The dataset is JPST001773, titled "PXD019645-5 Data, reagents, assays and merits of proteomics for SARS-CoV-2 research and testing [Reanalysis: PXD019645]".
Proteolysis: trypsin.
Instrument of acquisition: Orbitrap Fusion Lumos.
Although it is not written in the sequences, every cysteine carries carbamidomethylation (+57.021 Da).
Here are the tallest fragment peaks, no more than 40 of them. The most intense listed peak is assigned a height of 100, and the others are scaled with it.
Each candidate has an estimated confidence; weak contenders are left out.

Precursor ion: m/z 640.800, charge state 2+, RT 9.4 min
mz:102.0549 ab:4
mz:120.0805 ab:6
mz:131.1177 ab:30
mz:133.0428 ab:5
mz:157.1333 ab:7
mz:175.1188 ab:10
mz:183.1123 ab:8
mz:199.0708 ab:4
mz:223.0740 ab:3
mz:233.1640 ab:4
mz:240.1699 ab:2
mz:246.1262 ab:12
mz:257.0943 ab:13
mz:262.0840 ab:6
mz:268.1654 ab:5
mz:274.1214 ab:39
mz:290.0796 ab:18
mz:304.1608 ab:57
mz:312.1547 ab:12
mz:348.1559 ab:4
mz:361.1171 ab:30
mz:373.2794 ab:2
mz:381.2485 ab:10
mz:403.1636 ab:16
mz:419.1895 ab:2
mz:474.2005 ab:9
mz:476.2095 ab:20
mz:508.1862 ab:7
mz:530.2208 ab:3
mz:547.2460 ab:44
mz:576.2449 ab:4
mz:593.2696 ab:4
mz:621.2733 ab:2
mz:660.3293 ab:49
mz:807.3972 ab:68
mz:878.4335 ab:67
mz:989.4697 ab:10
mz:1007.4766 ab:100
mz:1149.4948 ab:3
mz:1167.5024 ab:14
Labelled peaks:
175.1188: y_1 +R
304.1608: y_2 +E
419.1895: y_3 +D
476.2095: y_4 +G
547.2460: y_5 +A
660.3293: y_6 +L
807.3972: y_7 +F
878.4335: y_8 +A
1007.4766: y_9 +E
1167.5024: y_10 +C
274.1214: b_2 +LC
403.1636: b_3 +E
474.2005: b_4 +A
621.2733: b_5 +F
530.2208: y_5-NH3
989.4697: y_9-H2O
1149.4948: y_10-H2O
246.1262: a_2
593.2696: a_5
262.0840: int. CE-CO
290.0796: int. CE
348.1559: int. EAF
361.1171: int. CEA
508.1862: int. CEAF
102.0549: Imm-E
120.0805: Imm-F
133.0428: Imm-C(cam)
Top hit: LCEAFLAGDER
Assignment confidence: 0.99
Molecular formula: C54H85N15O19S; Calculated mass: 1279.5867 Da; Intensity explained: 86%; Neutral mass: 1279.585 Da; Residues the ladder does not order: none